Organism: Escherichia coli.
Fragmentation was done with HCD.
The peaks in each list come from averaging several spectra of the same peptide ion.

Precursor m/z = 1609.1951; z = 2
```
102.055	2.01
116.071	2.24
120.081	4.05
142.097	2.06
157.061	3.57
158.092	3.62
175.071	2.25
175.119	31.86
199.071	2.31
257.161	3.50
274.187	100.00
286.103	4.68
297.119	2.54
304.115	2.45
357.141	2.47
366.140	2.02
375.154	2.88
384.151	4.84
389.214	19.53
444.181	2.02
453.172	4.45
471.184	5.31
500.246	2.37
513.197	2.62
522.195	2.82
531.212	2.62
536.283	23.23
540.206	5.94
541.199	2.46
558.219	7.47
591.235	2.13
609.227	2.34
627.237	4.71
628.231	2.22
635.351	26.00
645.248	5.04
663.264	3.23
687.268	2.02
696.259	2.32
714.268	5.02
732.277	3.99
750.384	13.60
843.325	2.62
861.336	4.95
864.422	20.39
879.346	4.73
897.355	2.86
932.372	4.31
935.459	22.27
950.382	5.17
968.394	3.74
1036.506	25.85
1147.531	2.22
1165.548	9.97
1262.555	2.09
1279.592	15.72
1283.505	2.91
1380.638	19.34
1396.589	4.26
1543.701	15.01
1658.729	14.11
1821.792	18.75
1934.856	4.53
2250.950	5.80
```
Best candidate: SSEAGGSSSFASNNIYDYTNETANDVFDVR, probability 0.99
Modifications: none | Monoisotopic mass: 3216.3756 Da | Cleavages seen: 22 of 29 | Taxon: Escherichia coli | Residues whose order the peaks leave open: G5-S8, S9-F10, S12-N14
Annotated peaks: 102.055 (imm. E); 120.081 (imm. F); 157.061 (b2-H2O+); 158.092 (y1-NH3+); 175.071 (b2+); 175.119 (y1+); 257.161 (y2-NH3+); 274.187 (y2+); 286.103 (b3-H2O+); 304.115 (b3+); 357.141 (b4-H2O+); 375.154 (b4+); 389.214 (y3+); 471.184 (b6-H2O+); 536.283 (y4+); 558.219 (b7-H2O+); 635.351 (y5+); 645.248 (b8-H2O+); 663.264 (b8+); 732.277 (b9-H2O+); 750.384 (y6+); 864.422 (y7+); 879.346 (b10-H2O+); 897.355 (b10+); 935.459 (y8+); 950.382 (b11-H2O+); 968.394 (b11+); 1036.506 (y9+); 1147.531 (y10-H2O+); 1165.548 (y10+); 1262.555 (y11-NH3+); 1279.592 (y11+); 1283.505 (b14+); 1380.638 (y12+); 1396.589 (b15+); 1543.701 (y13+); 1658.729 (y14+); 1821.792 (y15+)